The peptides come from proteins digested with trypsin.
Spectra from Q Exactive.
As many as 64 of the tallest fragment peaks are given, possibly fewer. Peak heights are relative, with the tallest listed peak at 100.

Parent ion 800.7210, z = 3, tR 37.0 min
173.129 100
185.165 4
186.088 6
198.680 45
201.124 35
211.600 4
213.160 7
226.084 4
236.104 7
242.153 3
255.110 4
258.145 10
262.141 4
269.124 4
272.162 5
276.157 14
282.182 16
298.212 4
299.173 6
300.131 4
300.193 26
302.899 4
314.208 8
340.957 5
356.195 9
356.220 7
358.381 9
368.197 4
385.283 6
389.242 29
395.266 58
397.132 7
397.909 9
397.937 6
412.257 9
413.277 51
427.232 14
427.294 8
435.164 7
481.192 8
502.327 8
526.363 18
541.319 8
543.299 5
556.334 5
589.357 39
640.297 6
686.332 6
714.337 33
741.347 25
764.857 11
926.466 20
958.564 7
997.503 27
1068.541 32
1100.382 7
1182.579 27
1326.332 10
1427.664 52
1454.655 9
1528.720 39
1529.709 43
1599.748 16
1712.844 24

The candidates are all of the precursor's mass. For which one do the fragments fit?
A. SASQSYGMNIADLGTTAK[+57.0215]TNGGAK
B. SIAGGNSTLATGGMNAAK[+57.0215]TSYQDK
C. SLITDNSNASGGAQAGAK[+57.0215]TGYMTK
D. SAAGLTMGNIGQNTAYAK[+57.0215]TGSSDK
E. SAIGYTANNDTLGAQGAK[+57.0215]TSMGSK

SIAGGNSTLATGGMNAAK[+57.0215]TSYQDK (B).

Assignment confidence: 90%
Labelled peaks:
mz,ion
173.129,a2
186.088,int. NA
201.124,b2
242.153,int. IAG
262.141,y2
272.162,b3
299.173,int. IAGG
300.131,int. AGGN
368.197,b5-H2O
640.297,y5
714.337,y13(2+)
741.347,y6
764.857,y14(2+)
926.466,y7
997.503,y8
1068.541,y9
1182.579,y10
1427.664,y13
1528.720,y14
1599.748,y15
1712.844,y16